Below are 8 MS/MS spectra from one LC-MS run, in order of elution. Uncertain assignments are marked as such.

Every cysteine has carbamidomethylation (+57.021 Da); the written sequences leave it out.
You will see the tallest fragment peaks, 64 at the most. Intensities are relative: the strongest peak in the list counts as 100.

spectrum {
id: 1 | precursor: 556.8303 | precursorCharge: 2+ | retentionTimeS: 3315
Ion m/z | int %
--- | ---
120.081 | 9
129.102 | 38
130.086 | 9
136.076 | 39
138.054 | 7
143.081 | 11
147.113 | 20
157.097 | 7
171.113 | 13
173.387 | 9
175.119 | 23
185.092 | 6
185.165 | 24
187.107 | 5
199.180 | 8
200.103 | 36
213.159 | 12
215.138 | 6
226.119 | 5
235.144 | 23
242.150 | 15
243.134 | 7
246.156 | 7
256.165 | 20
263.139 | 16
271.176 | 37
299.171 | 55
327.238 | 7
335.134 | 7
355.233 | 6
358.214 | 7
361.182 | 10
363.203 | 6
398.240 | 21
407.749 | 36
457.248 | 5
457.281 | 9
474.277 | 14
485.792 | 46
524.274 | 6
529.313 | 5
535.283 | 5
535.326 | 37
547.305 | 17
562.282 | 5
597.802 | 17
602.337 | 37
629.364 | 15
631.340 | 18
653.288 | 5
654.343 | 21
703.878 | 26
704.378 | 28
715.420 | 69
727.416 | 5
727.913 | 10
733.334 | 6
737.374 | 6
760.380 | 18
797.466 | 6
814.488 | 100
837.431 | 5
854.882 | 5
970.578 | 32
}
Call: [Carbamyl]-VGVVIQNGKR, probability 90%
Chemical formula: C47H85N17O14 | Calculated mass: 1111.6462 Da | Bond coverage: 7 of 9
Peaks accounted for: y1 = 175.119, y4 = 474.277, y5 = 602.337, y6 = 715.420, y6++ = 358.214, y7 = 814.488, y7++ = 407.749, y8++ = 457.281, y9 = 970.578, y9++ = 485.792, b1 = 143.081, b2 = 200.103, b3 = 299.171, b4 = 398.240, y4-NH3 = 457.248, y7-NH3 = 797.466, a3 = 271.176, internal GV-CO = 129.102, internal GV = 157.097, internal VI-CO = 185.165, internal VI = 213.159, internal IQ = 242.150, internal GVV = 256.165

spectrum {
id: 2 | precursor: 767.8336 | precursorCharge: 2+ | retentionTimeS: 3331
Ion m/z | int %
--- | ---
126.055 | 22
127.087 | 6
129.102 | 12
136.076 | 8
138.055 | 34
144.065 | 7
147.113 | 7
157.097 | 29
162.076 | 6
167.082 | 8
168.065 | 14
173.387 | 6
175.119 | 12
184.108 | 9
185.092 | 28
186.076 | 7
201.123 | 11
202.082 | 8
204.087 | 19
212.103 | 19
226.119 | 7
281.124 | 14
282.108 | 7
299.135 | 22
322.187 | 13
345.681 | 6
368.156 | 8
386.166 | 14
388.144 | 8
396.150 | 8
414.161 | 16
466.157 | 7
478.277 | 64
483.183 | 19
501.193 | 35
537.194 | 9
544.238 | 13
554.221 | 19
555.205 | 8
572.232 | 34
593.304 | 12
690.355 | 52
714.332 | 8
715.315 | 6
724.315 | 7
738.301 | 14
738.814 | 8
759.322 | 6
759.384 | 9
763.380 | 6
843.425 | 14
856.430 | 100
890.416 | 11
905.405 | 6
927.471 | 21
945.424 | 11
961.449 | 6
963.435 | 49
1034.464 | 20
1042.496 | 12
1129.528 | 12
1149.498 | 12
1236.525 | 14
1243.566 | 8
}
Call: SPNSDAP[Oxidation]CPDGVFR, probability 75%
Peaks accounted for: y1 = 175.119, y2 = 322.187, y4 = 478.277, y5 = 593.304, y6 = 690.355, y8 = 963.435, y9 = 1034.464, y10 = 1149.498, y11 = 1236.525, y13++ = 724.315, b2 = 185.092, b3 = 299.135, b4 = 386.166, b5 = 501.193, b6 = 572.232, y8-H2O = 945.424, y13-H2O++ = 715.315, b2-H2O = 167.082, b3-H2O = 281.124, b3-NH3 = 282.108, b4-H2O = 368.156, b5-H2O = 483.183, b6-H2O = 554.221, b6-NH3 = 555.205, a2 = 157.097, a6 = 544.238, parent-NH3++ = 759.322, internal PN-CO = 184.108, internal NS = 202.082, internal PN = 212.103, internal NSDA = 388.144, internal PNSD = 414.161

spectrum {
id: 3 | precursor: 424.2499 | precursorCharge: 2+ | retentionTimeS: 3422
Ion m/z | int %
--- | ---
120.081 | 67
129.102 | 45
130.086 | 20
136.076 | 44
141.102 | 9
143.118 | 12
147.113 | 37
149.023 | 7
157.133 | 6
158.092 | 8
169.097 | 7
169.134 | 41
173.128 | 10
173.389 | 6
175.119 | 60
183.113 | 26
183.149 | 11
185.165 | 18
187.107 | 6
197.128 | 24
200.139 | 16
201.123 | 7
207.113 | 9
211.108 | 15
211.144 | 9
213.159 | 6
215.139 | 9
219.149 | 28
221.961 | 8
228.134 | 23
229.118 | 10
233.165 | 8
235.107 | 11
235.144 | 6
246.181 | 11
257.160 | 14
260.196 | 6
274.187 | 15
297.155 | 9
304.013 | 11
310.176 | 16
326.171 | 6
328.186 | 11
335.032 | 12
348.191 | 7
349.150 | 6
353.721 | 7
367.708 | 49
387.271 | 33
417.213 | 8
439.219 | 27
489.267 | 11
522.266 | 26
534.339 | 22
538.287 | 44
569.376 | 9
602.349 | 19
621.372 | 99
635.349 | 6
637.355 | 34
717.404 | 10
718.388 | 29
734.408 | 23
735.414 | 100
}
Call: none found

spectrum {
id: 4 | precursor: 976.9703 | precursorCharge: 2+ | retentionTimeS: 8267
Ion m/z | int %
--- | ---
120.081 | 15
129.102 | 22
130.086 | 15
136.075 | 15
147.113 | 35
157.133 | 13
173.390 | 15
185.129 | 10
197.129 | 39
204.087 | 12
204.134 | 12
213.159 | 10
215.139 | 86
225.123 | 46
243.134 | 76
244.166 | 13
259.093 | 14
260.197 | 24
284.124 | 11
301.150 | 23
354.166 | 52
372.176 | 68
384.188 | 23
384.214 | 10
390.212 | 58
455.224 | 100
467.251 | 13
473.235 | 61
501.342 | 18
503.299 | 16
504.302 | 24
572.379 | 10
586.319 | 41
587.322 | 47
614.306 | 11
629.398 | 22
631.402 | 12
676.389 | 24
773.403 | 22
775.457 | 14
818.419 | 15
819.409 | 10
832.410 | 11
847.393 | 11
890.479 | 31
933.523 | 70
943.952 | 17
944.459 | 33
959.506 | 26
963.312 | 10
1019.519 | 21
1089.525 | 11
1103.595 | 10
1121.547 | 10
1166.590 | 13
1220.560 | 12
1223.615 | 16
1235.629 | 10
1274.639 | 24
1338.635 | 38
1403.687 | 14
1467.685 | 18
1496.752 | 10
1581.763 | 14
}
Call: EIELEDSFENMGAQLVK isolated at M+1, probability 90%
Chemical formula: C84H134N20O31S | Calculated mass: 1950.9245 Da | Bond coverage: 6 of 16
Peaks accounted for: y1 = 147.113, y11 = 1223.615, y12 = 1338.635, y13 = 1467.685, b2 = 243.134, b3 = 372.176, b5 = 614.306, y1-H2O = 129.102, y1-NH3 = 130.086, b2-H2O = 225.123, b3-H2O = 354.166, b4-H2O = 467.251, a2 = 215.139, imm. F = 120.081

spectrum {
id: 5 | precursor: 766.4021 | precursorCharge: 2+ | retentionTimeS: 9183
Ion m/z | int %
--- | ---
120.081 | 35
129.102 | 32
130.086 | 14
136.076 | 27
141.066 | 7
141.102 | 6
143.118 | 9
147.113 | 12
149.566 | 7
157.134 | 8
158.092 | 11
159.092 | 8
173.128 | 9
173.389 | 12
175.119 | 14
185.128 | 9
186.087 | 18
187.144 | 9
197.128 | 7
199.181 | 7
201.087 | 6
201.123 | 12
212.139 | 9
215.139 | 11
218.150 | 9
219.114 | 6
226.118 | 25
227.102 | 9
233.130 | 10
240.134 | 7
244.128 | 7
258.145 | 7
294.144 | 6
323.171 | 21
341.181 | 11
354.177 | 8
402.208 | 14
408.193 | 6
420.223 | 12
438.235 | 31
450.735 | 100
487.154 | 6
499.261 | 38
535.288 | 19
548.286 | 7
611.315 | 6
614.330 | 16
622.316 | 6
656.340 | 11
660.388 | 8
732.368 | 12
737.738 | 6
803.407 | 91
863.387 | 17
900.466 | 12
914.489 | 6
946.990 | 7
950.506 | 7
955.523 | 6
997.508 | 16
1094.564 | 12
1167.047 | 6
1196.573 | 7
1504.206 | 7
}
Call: APYGPGIFPPPPPQP, probability 98%
Chemical formula: C76H106N16O18 | Calculated mass: 1530.7871 Da | Bond coverage: 7 of 14
Peaks accounted for: y2 = 244.128, y3 = 341.181, y4 = 438.235, y5 = 535.288, b7 = 656.340, b8 = 803.407, b9 = 900.466, b10 = 997.508, b11 = 1094.564, y2-H2O = 226.118, y2-NH3 = 227.102, y3-H2O = 323.171, y4-H2O = 420.223, a2 = 141.102, internal PPPPPQ = 614.330, imm. F = 120.081, imm. Y = 136.076

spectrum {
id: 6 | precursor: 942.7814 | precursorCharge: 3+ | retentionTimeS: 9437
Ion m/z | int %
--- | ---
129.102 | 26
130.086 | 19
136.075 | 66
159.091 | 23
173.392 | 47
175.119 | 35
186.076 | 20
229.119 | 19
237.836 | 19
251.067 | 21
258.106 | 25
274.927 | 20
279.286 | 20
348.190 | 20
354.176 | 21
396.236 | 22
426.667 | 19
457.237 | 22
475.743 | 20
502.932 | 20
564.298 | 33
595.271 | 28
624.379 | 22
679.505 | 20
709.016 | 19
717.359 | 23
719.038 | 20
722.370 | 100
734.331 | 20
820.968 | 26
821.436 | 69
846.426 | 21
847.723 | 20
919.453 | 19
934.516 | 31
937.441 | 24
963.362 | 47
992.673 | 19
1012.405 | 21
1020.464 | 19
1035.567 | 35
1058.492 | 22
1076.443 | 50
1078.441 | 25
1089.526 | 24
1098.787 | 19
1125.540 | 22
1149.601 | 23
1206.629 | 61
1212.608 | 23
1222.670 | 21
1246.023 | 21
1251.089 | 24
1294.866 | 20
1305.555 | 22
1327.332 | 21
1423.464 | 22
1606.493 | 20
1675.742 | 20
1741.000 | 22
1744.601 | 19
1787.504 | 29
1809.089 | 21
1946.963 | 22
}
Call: SNDHM[Oxidation]YAQIIDDTVGNTLVSASTTQK isolated at M+1, probability 85%
Chemical formula: C117H189N33O46S | Calculated mass: 2824.3185 Da | Bond coverage: 10 of 25
Peaks accounted for: y5 = 564.298, y7 = 722.370, y8 = 821.436, y9 = 934.516, y10 = 1035.567, y11 = 1149.601, y12 = 1206.629, b8 = 963.362, b9 = 1076.443, b10++ = 595.271, y1-H2O = 129.102, y1-NH3 = 130.086, imm. Y = 136.075

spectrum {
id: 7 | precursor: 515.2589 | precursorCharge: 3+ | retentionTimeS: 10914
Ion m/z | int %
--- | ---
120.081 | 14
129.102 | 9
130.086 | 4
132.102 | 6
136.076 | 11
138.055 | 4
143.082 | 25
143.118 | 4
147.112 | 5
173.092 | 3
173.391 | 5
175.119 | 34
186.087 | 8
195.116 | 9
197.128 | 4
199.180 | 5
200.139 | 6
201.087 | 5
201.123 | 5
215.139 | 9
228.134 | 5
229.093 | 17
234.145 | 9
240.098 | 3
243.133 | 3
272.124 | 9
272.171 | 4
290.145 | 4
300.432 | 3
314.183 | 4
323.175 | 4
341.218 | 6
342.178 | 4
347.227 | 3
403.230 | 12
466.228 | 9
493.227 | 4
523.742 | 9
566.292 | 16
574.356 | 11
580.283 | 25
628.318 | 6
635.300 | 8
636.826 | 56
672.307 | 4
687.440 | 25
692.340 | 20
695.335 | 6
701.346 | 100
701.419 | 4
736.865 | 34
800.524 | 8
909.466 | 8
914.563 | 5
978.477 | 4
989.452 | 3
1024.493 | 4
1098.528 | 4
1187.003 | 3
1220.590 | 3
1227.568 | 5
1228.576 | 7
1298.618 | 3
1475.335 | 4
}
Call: AAEILDLTEYLDR, carrying a sodium ion in place of a proton (+21.982 Da) at an undetermined site, probability 90%
Peaks accounted for: y1 = 175.119, y2 = 290.145, y3 = 403.230, y4 = 566.292, y5 = 695.335, y7 = 909.466, y8++ = 523.742, y9++ = 580.283, y10++ = 636.826, y11++ = 701.346, y12++ = 736.865, b2 = 143.082, b3 = 272.124, b6 = 635.300, b9 = 978.477, y10-NH3++ = 628.318, y11-H2O++ = 692.340, internal AE-CO = 173.092, internal LT-H2O = 197.128, internal AE = 201.087, internal LT = 215.139, internal EI = 243.133, internal EILD[Cation:Na] = 493.227, imm. Y = 136.076

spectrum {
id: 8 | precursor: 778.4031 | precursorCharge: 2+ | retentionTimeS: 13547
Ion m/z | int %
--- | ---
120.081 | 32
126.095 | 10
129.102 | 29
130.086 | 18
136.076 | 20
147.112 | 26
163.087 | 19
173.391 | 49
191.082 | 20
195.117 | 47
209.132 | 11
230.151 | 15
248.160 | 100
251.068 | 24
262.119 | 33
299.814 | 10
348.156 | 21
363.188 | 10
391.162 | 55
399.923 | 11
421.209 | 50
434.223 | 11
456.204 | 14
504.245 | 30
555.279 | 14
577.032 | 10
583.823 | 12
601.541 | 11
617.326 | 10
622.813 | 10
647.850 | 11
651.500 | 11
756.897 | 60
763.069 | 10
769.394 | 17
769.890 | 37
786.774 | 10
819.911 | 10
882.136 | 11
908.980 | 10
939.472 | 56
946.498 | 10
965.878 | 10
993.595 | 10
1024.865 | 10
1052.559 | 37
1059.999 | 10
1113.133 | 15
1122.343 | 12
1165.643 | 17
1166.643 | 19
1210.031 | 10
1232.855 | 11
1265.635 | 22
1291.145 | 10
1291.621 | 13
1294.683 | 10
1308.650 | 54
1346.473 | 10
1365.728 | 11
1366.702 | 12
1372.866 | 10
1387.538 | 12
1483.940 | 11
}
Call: NFEILEVIDNSLK, carrying a sodium ion in place of a proton (+21.982 Da) at an undetermined site, probability 40%
Peaks accounted for: y1 = 147.112, y8 = 939.472, y9 = 1052.559, y10 = 1165.643, y11 = 1294.683, y11++ = 647.850, b2 = 262.119, b3 = 391.162, b4 = 504.245, b5 = 617.326, y1-H2O = 129.102, y1-NH3 = 130.086, parent-H2O++ = 769.394, parent-NH3++ = 769.890, imm. F = 120.081, y10 iso1 = 1166.643

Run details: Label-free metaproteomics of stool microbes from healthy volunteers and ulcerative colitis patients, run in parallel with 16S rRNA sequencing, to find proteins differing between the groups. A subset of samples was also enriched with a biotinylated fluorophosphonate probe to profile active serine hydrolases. Sample conditions: organism: human gut microbiota; material: fecal microbes (stool). Cleaved with trypsin. Acquisition details: instrument Orbitrap Fusion, fragmentation HCD.